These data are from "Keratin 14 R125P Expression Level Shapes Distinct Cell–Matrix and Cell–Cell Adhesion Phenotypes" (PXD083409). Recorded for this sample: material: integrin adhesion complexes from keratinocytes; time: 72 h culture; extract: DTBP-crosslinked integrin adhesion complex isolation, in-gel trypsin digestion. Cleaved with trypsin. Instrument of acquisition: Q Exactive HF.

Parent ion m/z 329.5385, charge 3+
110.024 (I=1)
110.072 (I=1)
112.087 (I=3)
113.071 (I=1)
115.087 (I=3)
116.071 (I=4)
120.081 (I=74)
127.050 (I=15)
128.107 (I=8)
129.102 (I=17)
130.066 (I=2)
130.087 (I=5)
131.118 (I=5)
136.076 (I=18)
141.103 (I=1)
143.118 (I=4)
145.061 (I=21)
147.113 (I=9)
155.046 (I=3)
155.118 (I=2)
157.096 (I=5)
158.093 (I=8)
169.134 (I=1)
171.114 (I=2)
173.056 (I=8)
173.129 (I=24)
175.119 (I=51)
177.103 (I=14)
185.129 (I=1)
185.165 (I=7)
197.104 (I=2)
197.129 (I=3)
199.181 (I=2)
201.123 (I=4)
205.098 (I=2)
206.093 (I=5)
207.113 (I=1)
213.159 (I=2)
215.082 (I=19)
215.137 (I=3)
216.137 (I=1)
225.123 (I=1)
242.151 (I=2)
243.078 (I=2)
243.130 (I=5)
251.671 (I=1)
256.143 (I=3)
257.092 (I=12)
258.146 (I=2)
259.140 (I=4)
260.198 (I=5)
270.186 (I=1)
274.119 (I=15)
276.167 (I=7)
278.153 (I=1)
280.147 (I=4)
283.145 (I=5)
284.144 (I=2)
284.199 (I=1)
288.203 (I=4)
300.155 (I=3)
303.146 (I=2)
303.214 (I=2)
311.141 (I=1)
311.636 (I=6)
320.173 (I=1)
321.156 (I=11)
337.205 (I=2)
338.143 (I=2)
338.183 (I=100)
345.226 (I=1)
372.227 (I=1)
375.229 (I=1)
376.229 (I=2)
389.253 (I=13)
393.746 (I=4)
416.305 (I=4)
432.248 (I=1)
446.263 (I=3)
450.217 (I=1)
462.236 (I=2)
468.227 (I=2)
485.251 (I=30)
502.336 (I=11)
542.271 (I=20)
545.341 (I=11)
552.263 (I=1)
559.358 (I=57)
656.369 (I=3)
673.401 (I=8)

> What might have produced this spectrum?
TVLQEIKR
Probability correct: 99%

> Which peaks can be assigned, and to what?
112.087 Imm-R-NH3, 158.093 y1-NH3, 173.129 a2, 175.119 y1, 201.123 b2, 303.214 y2, 337.205 y5++, 393.746 y6++, 545.341 y4, 656.369 y5-NH3, 673.401 y5

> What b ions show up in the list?
b2.

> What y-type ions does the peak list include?
y1, y2, y4, y5 and y6.

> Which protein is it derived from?
PHD finger protein 6 (PHF6, Q8IWS0), residues 267 to 274.